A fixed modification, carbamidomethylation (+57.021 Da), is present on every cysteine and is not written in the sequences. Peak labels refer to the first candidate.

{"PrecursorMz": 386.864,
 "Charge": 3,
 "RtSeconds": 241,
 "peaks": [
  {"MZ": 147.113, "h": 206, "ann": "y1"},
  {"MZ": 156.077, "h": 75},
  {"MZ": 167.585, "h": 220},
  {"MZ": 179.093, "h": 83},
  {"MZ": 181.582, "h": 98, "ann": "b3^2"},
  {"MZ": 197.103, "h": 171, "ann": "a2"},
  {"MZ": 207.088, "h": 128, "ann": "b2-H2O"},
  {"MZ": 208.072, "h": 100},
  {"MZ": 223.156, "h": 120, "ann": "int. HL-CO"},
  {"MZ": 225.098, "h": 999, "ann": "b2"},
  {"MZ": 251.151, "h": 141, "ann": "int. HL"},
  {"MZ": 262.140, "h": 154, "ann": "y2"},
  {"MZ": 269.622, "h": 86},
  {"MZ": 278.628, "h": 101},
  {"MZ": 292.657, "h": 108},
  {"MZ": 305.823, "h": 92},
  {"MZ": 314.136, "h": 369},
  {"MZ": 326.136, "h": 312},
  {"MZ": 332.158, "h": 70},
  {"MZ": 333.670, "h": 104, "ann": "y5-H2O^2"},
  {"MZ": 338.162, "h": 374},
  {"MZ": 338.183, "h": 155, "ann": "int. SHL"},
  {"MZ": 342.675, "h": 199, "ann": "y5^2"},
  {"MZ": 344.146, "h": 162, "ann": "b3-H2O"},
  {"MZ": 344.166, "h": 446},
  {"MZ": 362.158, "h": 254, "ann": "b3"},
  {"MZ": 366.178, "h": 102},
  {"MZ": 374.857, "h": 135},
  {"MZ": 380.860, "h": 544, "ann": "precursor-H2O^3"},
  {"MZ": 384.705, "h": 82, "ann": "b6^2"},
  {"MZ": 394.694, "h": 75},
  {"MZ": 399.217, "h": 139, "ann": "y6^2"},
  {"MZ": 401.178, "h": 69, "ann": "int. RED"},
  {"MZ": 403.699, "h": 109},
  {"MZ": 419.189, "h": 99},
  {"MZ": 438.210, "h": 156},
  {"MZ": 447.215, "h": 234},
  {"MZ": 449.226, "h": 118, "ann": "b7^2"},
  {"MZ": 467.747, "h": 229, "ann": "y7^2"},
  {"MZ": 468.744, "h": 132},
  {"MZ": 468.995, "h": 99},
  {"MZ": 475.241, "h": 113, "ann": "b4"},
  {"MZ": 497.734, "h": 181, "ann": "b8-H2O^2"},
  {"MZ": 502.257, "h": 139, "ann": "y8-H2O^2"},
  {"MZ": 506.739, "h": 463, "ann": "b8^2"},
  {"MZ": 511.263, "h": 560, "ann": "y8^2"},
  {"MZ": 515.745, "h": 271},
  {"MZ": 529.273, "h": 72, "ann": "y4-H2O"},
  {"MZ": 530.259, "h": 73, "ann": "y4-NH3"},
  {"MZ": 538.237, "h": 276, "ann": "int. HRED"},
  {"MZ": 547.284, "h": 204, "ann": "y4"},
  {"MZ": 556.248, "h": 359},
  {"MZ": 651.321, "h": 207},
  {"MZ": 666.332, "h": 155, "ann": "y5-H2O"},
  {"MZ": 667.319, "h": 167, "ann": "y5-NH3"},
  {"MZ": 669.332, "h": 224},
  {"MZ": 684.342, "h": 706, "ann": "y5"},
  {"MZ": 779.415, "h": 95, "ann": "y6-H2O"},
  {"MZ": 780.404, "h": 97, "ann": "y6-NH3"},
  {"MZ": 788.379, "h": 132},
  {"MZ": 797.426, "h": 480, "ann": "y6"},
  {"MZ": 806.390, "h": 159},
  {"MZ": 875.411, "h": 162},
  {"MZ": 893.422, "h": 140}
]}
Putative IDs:
#1 HSHLHREDK, probability 0.99
Modifications: none | Formula: C48H75N19O15 | Explained intensity: 60% | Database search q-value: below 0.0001 | Measured neutral mass: 1157.570 Da | Stretches of unproven order: none

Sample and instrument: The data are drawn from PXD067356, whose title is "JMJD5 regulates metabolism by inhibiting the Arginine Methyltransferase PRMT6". The study's record names Homo sapiens and Mus musculus. The study asks how the dioxygenase JMJD5 acts on its targets and identifies arginine hydroxylation of ISY1, which then inhibits PRMT6. These runs analyse ISY1 in the presence of wild-type or catalytically dead JMJD5, in triplicate, presumably to detect the JMJD5-dependent hydroxylation. Enzymatic digestion was performed using trypsin. Instrument: Orbitrap Fusion Lumos, HCD.